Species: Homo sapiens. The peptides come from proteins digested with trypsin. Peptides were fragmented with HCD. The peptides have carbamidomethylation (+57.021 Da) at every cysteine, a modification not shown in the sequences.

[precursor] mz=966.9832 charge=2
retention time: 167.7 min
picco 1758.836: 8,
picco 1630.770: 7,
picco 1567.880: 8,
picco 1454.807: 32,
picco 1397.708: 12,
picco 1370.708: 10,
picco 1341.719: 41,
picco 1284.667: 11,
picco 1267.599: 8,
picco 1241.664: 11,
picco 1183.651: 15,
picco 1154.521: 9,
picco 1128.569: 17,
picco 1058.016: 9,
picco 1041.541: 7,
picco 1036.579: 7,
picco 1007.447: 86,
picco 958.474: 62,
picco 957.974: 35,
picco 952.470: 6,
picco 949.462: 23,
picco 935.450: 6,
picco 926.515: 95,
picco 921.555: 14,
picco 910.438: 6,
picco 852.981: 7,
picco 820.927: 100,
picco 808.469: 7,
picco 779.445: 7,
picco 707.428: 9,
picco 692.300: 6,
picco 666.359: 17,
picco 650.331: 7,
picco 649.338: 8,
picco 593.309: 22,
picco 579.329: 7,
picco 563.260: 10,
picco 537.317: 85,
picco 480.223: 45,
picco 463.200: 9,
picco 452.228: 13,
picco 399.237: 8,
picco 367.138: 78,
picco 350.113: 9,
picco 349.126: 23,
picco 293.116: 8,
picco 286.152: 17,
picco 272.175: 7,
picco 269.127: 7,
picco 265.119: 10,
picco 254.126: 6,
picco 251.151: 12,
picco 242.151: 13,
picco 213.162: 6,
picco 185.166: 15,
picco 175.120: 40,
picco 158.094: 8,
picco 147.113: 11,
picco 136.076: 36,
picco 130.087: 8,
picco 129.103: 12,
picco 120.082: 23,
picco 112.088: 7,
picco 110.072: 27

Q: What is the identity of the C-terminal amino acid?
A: R = arginine.

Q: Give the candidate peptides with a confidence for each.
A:
1. YEGGRELSDFISYLQR [0.99]

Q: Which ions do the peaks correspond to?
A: Imm-R-NH3 (112.088), Imm-F (120.082), Imm-Y (136.076), y(1)-NH3 (158.094), y(1) (175.120), int LQ (242.151), a(2) (265.119), y(2)-NH3 (286.152), b(2) (293.116), y(3)-NH3 (399.237), b(5) (563.260), y(4) (579.329), y(5)-NH3 (649.338), y(5) (666.359), b(6) (692.300), y(6) (779.445), y(14)(2+) (820.927), y(7) (926.515), prec-H2O(2+) (957.974), prec-NH3(2+) (958.474), b(9) (1007.447), y(8) (1041.541), y(9) (1128.569), b(10) (1154.521), y(10) (1241.664), b(11) (1267.599), y(11) (1370.708), b(14) (1630.770), b(15) (1758.836)

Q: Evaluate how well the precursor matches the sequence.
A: +7.3 ppm, based on a calculated m/z of 966.9761.